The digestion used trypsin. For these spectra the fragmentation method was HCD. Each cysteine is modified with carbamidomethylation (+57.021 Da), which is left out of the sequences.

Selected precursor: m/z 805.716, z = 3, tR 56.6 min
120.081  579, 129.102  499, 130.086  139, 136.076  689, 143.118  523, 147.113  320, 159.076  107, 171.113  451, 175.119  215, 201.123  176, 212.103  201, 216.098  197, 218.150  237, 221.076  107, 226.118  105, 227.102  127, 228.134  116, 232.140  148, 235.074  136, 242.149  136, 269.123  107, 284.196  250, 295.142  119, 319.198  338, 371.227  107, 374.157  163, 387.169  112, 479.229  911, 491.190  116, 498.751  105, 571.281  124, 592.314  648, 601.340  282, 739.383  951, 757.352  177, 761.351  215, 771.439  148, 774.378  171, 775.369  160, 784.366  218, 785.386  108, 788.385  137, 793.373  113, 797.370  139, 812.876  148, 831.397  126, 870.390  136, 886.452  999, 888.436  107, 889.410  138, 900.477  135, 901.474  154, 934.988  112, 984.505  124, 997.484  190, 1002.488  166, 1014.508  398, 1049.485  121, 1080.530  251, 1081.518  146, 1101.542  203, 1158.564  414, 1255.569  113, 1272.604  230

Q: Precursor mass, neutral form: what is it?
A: Mass (neutral) 2414.126 Da, computed as (m/z − 1.00728) × 3.

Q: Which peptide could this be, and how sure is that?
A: GILSM(ox)ANAGPNTNGSQFFICTAK 0.99

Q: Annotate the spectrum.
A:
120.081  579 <imm F>, 129.102  499 <y1-H2O>, 130.086  139 <y1-NH3>, 136.076  689 <unassigned>, 143.118  523 <a2>, 147.113  320 <y1>, 159.076  107 <unassigned>, 171.113  451 <b2>, 175.119  215 <unassigned>, 201.123  176 <y2-NH3>, 212.103  201 <internal-PN>, 216.098  197 <internal-NT>, 218.150  237 <y2>, 221.076  107 <unassigned>, 226.118  105 <internal-AGP>, 227.102  127 <unassigned>, 228.134  116 <unassigned>, 232.140  148 <unassigned>, 235.074  136 <internal-SM(ox)>, 242.149  136 <unassigned>, 269.123  107 <internal-GPN>, 284.196  250 <b3>, 295.142  119 <unassigned>, 319.198  338 <y3>, 371.227  107 <b4>, 374.157  163 <unassigned>, 387.169  112 <unassigned>, 479.229  911 <y4>, 491.190  116 <unassigned>, 498.751  105 <y8-H2O++>, 571.281  124 <unassigned>, 592.314  648 <y5>, 601.340  282 <unassigned>, 739.383  951 <y6>, 757.352  177 <b8-NH3>, 761.351  215 <unassigned>, 771.439  148 <unassigned>, 774.378  171 <b8>, 775.369  160 <unassigned>, 784.366  218 <y14-NH3++>, 785.386  108 <unassigned>, 788.385  137 <unassigned>, 793.373  113 <unassigned>, 797.370  139 <unassigned>, 812.876  148 <y15-NH3++>, 831.397  126 <b9>, 870.390  136 <unassigned>, 886.452  999 <y7>, 888.436  107 <unassigned>, 889.410  138 <unassigned>, 900.477  135 <unassigned>, 901.474  154 <unassigned>, 934.988  112 <unassigned>, 984.505  124 <unassigned>, 997.484  190 <y8-NH3>, 1002.488  166 <unassigned>, 1014.508  398 <y8>, 1049.485  121 <unassigned>, 1080.530  251 <unassigned>, 1081.518  146 <unassigned>, 1101.542  203 <y9>, 1158.564  414 <y10>, 1255.569  113 <y11-NH3>, 1272.604  230 <y11>